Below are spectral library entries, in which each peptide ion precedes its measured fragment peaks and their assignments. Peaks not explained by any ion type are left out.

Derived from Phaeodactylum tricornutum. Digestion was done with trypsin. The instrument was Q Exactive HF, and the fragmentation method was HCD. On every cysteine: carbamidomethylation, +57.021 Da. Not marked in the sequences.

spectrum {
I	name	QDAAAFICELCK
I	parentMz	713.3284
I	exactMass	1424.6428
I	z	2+
101.072:23 [a1+]
102.055:13 [immonium E]
120.081:100 [immonium F]
129.102:96 [y1-H2O+]
130.087:14 [y1-NH3+]
147.112:39 [y1+]
226.082:13 [b2-H2O+]
227.066:20 [b2-NH3+]
244.093:31 [b2+]
258.110:8 [int. DAA]
290.150:7 [int. AAF]
297.119:12 [b3-H2O+]
298.103:36 [b3-NH3+]
307.144:28 [y2+]
315.130:11 [b3+]
369.140:23 [b4-NH3+]
403.163:25 [int. ICE]
420.229:10 [y3+]
586.256:11 [b6-H2O+]
709.296:23 [y5+]
822.378:24 [y6+]
1040.501:10 [y8+]
}
Estimated probability: 99%

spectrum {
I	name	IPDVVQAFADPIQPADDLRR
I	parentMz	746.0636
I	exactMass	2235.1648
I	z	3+
101.071:5 [immonium Q]
120.081:42 [immonium F]
175.119:30 [y1+]
183.150:18 [a2+]
185.091:7 [int. PD-CO]
201.124:29 [int. DL-CO]
211.144:15 [b2+]
213.087:51 [int. PD]
215.102:4 [int. DV]
228.134:6 [int. VQ]
229.118:7 [int. DL]
312.156:56 [int. PDV]
326.172:19 [b3+]
339.201:12 [int. PIQ]
411.221:14 [int. PDVV]
421.728:6 [y7++]
425.237:6 [b4+]
444.303:6 [y3+]
539.283:4 [int. PDVVQ]
542.311:5 [y4-NH3+]
559.328:6 [y4+]
581.817:5 [y10-H2O++]
582.309:7 [y10-NH3++]
590.826:100 [y10++]
757.390:5 [y13++]
757.886:6 [y13++ 13C]
792.908:16 [y14++]
825.421:13 [y7-NH3+]
842.444:12 [y7+]
848.432:4 [y15-NH3++]
856.937:5 [y15++]
857.445:6 [y15++ 13C]
906.462:4 [y16++]
1180.642:7 [y10+]
}
Estimated probability: 99%